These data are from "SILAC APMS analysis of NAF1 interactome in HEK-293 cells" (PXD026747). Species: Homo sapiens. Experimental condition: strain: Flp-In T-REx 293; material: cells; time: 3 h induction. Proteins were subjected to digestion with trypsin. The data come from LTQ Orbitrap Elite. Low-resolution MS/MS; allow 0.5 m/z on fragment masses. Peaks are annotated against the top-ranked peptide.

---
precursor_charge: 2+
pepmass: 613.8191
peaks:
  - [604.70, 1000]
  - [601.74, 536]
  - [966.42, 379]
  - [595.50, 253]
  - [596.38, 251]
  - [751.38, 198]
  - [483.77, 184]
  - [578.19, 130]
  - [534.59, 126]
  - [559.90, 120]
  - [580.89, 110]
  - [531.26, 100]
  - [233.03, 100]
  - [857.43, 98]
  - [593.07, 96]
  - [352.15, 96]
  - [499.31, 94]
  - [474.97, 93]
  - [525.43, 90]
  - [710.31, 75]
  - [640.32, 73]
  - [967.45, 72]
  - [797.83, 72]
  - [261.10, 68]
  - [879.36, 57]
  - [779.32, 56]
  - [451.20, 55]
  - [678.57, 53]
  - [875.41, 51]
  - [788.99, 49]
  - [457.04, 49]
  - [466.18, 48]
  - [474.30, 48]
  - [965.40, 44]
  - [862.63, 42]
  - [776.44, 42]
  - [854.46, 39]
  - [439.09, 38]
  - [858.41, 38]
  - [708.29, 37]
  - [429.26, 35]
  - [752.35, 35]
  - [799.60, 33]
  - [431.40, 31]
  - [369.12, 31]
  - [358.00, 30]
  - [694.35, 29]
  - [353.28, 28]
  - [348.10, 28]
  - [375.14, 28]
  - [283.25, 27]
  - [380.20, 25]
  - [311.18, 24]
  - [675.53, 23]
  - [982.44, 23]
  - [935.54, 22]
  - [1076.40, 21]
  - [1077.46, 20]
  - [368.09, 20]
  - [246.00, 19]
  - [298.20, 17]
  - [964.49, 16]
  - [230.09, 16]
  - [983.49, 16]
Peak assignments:
| m/z | ion |
|---|---|
| 604.70 | precursor-H2O++ |
| 966.42 | y(9)+ |
| 751.38 | y(7)+ |
| 483.77 | y(9)++ |
| 233.03 | a(2)+ |
| 857.43 | b(8)-H2O+ |
| 352.15 | y(3)+ |
| 967.45 | y(9)+ iso1 |
| 261.10 | b(2)+ |
| 879.36 | y(8)+ |
| 451.20 | y(4)+ |
| 875.41 | b(8)+ |
| 776.44 | b(7)+ |
| 752.35 | y(7)+ iso1 |
| 694.35 | y(6)+ |
| 353.28 | y(3)+ iso1 |
| 348.10 | b(3)+ |
| 1076.40 | b(10)+ |
Proposed sequence: LFSQGQDVSNK[Label:2H(4)]
P(correct): 99%
Formula: C52H79[2H]4N15O19 | Calculated monoisotopic mass: 1225.6241 Da | Precursor mass error: -0.3 ppm | Matched intensity: 44% | Bonds covered: 7 of 10 | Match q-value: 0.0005 | Source protein: Afadin (AFDN, P55196) | Position in protein: 1797-1807 | Protein's organism: Homo sapiens | Precursor neutral mass: 1225.624 Da